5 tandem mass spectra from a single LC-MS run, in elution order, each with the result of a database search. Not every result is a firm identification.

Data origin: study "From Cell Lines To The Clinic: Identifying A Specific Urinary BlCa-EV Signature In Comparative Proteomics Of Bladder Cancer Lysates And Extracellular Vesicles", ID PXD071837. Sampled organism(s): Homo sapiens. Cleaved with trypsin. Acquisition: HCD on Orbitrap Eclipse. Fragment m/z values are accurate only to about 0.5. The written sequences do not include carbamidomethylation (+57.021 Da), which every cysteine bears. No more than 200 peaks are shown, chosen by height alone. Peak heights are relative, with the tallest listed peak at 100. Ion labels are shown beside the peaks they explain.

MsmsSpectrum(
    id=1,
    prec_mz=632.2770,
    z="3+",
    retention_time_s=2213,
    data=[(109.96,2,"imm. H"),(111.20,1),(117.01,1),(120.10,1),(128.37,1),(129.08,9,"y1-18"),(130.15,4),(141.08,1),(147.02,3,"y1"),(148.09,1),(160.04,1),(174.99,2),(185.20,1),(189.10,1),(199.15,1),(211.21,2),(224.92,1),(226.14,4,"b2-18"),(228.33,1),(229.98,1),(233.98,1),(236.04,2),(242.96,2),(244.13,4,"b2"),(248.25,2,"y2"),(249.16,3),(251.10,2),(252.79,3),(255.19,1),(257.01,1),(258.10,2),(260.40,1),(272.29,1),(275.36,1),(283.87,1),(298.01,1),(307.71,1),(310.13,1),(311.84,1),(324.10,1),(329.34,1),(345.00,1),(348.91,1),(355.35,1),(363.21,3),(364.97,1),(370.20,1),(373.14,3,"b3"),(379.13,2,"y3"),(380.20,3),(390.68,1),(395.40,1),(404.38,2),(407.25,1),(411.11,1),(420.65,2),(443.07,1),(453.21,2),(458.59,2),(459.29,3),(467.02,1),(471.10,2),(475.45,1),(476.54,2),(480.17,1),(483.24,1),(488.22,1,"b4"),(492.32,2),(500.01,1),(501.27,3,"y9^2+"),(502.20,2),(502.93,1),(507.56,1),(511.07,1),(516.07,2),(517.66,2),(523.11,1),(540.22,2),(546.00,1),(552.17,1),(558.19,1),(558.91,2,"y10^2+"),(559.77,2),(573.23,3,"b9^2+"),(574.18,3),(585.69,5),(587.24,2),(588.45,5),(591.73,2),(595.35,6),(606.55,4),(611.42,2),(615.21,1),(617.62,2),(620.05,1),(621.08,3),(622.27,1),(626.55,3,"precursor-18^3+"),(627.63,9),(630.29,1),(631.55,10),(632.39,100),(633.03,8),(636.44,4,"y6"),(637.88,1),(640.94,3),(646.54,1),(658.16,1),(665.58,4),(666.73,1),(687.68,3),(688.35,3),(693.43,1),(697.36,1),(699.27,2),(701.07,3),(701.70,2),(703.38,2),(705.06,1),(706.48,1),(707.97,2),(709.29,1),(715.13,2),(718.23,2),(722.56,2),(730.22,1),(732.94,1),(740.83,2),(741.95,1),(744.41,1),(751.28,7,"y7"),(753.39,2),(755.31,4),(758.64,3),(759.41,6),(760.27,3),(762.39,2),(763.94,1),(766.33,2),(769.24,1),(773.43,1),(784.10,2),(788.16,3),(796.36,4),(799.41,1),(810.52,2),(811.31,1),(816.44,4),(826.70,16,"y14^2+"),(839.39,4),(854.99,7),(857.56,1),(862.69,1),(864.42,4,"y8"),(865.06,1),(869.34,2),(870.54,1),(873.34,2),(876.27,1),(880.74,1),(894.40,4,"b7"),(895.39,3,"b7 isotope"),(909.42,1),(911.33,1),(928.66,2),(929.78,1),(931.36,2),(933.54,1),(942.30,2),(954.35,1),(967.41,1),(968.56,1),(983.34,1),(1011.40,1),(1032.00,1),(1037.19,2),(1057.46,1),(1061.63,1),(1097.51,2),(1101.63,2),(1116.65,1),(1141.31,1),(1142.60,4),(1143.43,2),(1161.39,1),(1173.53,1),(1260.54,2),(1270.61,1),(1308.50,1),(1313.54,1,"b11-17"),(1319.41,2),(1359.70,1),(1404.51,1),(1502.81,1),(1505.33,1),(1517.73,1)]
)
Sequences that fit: {"N(+0.98)KEDQYDHLDAADMTK": "65%", "NKEDQ(+0.98)YDHLDAADMTK": "20%"}
Protein: Heat shock 70 kDa protein 4 (HSPA4, P34932); Observed mass: 1893.809 Da

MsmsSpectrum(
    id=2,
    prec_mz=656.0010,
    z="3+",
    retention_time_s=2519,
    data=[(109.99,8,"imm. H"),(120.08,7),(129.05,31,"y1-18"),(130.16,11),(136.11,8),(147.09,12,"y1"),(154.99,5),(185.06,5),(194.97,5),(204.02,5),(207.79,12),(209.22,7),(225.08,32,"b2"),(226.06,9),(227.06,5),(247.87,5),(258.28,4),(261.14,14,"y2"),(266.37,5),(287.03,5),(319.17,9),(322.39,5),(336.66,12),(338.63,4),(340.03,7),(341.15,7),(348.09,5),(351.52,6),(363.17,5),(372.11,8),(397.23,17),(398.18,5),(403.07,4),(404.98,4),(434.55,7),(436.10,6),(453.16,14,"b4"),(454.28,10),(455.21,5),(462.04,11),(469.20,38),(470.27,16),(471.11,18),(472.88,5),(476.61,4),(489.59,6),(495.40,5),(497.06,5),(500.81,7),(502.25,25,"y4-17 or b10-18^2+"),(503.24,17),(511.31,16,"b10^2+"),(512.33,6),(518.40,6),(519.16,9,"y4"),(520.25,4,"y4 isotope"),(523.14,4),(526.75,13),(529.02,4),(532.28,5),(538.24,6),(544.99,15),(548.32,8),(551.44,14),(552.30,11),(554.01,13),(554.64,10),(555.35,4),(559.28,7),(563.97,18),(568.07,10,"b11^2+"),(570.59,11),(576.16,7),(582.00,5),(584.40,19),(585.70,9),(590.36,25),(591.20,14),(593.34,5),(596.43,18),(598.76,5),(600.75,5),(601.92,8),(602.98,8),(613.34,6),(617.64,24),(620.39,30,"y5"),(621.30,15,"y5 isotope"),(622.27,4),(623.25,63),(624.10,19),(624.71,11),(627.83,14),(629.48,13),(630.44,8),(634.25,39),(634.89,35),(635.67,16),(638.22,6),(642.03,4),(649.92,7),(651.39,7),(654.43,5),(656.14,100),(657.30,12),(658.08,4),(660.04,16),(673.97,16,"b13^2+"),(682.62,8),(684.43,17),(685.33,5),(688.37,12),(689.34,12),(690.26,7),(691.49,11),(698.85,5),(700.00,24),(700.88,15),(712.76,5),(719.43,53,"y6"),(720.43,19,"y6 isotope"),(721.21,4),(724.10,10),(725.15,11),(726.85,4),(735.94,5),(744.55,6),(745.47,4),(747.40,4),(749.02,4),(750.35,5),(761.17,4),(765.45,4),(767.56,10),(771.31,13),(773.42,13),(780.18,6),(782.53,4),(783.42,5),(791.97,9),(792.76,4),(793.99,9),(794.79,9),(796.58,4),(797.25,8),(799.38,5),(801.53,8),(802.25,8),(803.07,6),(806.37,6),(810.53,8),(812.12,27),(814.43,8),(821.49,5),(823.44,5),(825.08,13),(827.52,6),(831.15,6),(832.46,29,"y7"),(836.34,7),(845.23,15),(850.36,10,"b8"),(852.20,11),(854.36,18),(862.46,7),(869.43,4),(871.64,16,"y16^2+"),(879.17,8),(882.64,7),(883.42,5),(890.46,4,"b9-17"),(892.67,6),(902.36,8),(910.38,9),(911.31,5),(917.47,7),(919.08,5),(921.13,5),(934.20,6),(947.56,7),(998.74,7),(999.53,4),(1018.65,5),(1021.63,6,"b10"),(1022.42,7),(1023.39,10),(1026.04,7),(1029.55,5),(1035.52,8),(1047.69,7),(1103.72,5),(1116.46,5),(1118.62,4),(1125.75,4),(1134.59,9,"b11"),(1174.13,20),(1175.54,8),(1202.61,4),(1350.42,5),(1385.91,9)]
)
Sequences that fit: {"SHDLKPN(+0.98)GGNILVTEENK": "95%"}
Chemical formula: C83H136N24O31; Calculated monoisotopic mass: 1964.9803 Da; Protein: E3 ubiquitin-protein ligase Itchy homolog (ITCH, Q96J02); Observed mass: 1964.981 Da

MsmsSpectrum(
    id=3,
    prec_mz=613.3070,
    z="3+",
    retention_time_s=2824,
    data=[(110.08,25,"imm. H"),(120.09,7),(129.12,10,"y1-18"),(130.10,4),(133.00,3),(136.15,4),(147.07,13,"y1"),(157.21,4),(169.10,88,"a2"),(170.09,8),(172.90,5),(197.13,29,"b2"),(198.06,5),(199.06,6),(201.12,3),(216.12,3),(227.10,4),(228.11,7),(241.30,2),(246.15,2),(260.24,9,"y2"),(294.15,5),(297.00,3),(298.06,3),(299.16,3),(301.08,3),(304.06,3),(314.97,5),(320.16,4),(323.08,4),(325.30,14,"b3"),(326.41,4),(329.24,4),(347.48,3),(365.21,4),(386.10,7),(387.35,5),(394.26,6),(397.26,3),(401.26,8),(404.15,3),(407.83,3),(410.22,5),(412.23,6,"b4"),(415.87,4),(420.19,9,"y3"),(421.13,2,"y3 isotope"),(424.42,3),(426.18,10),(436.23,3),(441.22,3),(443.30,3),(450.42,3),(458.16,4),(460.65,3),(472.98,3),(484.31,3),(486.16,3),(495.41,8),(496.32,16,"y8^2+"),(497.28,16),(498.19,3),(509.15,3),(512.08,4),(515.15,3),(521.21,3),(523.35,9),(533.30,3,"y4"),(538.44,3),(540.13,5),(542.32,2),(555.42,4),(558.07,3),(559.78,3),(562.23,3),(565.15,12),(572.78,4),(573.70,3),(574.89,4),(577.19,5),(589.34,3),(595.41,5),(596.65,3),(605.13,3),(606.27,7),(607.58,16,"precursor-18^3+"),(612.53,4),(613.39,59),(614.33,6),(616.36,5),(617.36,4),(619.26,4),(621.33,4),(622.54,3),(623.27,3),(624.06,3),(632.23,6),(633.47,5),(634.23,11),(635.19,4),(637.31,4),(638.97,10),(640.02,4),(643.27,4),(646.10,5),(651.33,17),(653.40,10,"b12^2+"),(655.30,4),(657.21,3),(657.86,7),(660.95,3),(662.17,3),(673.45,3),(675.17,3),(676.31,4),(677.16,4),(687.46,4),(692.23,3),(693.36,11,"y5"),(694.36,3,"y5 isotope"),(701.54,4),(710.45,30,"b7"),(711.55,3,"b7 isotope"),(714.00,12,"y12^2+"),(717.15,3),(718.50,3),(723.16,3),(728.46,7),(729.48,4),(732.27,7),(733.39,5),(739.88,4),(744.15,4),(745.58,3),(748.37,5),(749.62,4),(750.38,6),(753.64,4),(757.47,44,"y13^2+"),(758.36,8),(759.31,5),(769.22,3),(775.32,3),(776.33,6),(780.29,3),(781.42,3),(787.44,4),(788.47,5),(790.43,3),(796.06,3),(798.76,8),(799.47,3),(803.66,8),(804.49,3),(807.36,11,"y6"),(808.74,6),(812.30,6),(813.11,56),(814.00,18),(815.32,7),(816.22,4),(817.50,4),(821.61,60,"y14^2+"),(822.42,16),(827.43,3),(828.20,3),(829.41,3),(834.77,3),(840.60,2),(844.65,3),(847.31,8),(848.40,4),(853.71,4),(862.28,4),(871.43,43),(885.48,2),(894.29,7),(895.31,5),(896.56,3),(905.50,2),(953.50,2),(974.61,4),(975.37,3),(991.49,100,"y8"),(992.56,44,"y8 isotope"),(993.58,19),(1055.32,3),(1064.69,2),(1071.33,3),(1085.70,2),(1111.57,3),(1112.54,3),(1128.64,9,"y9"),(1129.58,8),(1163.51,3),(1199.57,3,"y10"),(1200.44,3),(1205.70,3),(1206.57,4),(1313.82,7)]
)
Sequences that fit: {"PVQSINAHPSNCICIK": "90%"}
Chemical formula: C77H128N24O24S2; Calculated monoisotopic mass: 1836.8975 Da; Observed mass: 1836.899 Da

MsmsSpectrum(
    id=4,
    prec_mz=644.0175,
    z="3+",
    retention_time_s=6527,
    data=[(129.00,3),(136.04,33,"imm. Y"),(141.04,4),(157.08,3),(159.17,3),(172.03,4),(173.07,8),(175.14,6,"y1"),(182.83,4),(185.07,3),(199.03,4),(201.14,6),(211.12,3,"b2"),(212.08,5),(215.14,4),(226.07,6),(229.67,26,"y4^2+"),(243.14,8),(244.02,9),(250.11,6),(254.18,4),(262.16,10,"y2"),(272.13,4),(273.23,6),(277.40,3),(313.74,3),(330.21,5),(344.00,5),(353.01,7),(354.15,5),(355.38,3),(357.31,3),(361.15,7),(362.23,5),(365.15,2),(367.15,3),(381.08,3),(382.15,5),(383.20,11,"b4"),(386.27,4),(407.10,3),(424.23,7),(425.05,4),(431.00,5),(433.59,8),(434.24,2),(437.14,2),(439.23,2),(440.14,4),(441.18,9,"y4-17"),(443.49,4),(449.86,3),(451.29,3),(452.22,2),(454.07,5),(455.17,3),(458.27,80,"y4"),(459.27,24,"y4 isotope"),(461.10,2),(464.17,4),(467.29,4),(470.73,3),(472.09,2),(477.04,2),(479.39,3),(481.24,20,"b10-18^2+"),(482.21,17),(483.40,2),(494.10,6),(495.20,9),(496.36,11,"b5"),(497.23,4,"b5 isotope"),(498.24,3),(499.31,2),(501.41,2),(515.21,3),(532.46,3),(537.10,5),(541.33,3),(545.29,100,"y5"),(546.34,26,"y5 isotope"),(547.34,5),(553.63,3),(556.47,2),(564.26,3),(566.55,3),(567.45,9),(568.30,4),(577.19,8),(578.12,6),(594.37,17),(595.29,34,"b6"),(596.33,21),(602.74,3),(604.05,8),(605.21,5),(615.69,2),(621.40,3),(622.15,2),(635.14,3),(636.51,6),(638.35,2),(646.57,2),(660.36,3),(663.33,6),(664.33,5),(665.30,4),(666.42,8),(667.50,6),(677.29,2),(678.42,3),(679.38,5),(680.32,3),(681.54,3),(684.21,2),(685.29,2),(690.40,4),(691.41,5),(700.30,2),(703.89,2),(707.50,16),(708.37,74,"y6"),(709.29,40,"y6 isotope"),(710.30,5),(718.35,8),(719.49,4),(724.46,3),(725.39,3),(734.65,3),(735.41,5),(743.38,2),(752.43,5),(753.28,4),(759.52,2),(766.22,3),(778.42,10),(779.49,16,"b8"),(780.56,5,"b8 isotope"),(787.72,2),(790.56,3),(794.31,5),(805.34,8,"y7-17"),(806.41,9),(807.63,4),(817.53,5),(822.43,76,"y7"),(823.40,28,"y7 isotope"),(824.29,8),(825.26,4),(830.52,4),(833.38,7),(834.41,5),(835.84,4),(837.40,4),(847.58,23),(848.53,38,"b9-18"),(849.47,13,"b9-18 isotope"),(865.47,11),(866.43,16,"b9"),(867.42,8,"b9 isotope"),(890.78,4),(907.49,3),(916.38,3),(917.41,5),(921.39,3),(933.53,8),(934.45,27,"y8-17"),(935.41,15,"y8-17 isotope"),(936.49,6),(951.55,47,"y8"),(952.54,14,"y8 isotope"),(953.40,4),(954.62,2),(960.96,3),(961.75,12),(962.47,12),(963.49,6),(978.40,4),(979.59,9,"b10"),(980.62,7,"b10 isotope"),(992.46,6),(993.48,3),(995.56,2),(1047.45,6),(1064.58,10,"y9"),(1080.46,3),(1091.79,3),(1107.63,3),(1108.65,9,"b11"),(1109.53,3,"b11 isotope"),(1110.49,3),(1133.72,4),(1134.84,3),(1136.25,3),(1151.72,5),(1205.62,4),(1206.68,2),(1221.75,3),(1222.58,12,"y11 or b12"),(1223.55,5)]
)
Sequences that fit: {"LPN(+0.98)GLVIASLENYSPVSR": "85%"}
Chemical formula: C86H140N22O28; Calculated monoisotopic mass: 1929.0207 Da; Protein: Cytochrome b-c1 complex subunit 2, mitochondrial (UQCRC2, P22695); Observed mass: 1929.031 Da

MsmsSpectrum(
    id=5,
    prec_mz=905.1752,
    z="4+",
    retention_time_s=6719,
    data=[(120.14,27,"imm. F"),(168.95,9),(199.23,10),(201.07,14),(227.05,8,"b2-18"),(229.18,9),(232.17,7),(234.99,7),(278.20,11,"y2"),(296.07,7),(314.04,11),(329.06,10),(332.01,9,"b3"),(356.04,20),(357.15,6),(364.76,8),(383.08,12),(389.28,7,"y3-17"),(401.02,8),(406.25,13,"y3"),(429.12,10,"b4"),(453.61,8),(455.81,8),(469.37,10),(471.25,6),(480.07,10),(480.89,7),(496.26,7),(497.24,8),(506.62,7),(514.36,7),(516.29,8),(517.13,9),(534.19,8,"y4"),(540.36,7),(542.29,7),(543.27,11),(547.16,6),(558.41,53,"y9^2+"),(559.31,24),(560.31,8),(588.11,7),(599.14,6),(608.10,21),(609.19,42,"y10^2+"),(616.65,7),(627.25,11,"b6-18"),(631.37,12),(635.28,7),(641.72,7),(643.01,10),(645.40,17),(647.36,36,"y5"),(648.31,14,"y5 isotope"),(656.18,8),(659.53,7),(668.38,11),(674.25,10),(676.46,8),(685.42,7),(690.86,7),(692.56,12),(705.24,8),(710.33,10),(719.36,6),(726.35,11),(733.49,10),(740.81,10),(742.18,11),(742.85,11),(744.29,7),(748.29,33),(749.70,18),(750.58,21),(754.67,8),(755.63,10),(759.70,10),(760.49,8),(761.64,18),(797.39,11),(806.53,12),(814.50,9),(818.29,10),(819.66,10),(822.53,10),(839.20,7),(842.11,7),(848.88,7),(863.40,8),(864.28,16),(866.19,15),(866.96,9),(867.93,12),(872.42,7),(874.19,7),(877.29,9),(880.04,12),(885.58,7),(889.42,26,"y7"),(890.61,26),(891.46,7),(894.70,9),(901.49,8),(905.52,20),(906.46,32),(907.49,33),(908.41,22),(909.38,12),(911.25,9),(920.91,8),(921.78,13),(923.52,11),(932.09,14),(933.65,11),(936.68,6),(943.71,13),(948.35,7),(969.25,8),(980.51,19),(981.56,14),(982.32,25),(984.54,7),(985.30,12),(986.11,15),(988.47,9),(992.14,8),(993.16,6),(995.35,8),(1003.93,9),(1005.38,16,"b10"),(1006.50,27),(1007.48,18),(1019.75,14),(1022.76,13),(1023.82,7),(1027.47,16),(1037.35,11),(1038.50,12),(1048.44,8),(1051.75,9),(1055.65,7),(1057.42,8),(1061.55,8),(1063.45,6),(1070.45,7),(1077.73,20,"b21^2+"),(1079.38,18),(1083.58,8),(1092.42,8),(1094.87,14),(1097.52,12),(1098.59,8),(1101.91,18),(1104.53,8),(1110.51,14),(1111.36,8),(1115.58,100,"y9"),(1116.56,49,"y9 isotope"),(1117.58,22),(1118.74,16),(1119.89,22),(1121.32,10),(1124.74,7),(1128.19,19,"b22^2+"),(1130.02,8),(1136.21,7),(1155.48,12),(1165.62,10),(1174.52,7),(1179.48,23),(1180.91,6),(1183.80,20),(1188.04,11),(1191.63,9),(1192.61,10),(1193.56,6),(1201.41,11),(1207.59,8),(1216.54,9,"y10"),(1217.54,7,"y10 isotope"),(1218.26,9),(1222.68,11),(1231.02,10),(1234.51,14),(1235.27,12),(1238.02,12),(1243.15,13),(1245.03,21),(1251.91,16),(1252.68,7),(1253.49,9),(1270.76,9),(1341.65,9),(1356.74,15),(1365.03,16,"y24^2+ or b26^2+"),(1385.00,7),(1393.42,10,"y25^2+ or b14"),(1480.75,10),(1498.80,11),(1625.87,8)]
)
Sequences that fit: {"EDSPSESTGN(+0.98)GPPHLAHPNLDTFTPEELLQQMK": "65%", "EDSPSESTGNGPPHLAHPN(+0.98)LDTFTPEELLQQMK": "5%"}
Observed mass: 3616.672 Da